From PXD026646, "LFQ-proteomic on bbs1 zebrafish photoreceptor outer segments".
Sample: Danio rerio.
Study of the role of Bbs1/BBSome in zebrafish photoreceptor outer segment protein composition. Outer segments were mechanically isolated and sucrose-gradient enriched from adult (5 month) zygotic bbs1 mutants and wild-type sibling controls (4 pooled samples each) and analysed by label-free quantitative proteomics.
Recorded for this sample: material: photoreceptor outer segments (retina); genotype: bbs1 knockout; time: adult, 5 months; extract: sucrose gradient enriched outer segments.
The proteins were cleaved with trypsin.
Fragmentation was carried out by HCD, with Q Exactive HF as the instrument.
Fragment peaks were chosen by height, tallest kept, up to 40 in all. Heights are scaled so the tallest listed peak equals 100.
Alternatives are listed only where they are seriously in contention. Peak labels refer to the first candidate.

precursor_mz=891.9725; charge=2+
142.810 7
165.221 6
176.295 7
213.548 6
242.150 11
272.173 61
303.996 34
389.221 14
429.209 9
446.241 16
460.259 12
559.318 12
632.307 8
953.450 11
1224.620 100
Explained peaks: 1224.620 y11+; 272.173 y2+; 446.241 int. QFAV; 389.221 b3+; 460.259 b4+; 559.318 b5+; 242.150 b2+
Possible peptides:
1) IQFAVPATEPTQLDPR	very likely, 90%
Monoisotopic mass: 1781.9312 Da; Share of listed intensity explained: 72%; Bonds covered: 5 of 15; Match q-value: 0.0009; Protein's organism: Danio rerio; Measured neutral mass: 1781.930 Da